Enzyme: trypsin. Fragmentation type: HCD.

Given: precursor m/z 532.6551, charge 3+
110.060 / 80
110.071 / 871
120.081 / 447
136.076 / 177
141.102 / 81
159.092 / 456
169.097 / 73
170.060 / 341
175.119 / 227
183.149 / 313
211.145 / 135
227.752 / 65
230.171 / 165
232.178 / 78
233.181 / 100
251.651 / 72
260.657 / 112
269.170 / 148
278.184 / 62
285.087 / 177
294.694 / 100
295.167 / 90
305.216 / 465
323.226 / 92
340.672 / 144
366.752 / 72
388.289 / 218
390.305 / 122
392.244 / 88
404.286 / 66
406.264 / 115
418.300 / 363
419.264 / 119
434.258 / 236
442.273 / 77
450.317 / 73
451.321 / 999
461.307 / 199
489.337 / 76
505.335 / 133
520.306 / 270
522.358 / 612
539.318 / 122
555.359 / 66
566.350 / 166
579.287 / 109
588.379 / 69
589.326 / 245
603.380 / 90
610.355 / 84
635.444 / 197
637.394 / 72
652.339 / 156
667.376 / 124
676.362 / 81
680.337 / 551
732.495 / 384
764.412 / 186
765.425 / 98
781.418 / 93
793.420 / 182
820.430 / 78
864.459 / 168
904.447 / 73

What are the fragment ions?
{"y1": 451.321, "y2": 522.358, "y3": 635.444, "y4": 732.495, "y4++": 366.752, "b1": 406.264, "b2": 520.306, "b3": 680.337, "b4": 793.420, "b5": 864.459, "y2-NH3": 505.335, "a3": 652.339, "a4": 765.425, "intact tag": 305.216}

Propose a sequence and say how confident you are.
* [+304.2071]-TNC[+57.0215]LAPLAK[+304.2071] (prob. 0.99)

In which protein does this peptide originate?
Glyceraldehyde-3-phosphate dehydrogenase (GAPDH, P04406), residues 154 to 162 (shared; other genes: 1).